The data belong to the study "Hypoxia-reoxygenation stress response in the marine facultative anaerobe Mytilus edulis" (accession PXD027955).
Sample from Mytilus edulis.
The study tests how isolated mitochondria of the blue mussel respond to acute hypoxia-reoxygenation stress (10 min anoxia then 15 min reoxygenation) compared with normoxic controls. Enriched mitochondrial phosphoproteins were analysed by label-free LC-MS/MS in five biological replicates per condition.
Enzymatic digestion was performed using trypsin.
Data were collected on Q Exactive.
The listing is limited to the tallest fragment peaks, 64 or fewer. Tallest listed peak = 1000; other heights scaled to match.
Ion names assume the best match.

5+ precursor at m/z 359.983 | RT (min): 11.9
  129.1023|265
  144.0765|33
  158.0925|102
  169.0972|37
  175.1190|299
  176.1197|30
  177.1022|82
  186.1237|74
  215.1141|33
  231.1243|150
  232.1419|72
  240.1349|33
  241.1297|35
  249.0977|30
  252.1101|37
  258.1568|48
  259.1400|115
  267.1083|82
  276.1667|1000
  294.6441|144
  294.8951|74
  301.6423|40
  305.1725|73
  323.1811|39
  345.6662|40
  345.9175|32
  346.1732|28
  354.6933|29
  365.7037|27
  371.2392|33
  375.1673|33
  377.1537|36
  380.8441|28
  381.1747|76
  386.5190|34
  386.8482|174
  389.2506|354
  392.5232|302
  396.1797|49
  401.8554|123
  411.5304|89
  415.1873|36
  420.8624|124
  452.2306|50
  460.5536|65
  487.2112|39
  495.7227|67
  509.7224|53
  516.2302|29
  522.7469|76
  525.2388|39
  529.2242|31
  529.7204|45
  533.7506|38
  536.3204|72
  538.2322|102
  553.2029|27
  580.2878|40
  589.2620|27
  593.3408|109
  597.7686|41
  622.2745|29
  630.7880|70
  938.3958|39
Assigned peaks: 158.0925 is y1-NH3, 169.0972 is b2-NH3, 175.1190 is y1, 186.1237 is b2, 249.0977 is int. HE-H2O, 252.1101 is int. NH, 258.1568 is y2-H2O, 259.1400 is y2-NH3, 267.1083 is int. HE, 276.1667 is y2, 305.1725 is b3-H2O, 323.1811 is b3, 354.6933 is b6++, 365.7037 is y6++, 371.2392 is y3-H2O, 389.2506 is y3, 401.8554 is b10+++, 420.8624 is b11+++, 452.2306 is b4, 487.2112 is int. KEDN, 525.2388 is b9-NH3++, 533.7506 is b9++, 536.3204 is y4, 580.2878 is b5, 593.3408 is y5, 622.2745 is b11-NH3++, 630.7880 is b11++
Assignment: GKHEQKEDNHGFITR
Confidence: 0.99
Modified residues: none
Chemical formula: C76H118N26O25
Explained intensity: 55%
Bond coverage: 11 of 14
Species: Mytilus edulis
Neutral mass: 1794.879 Da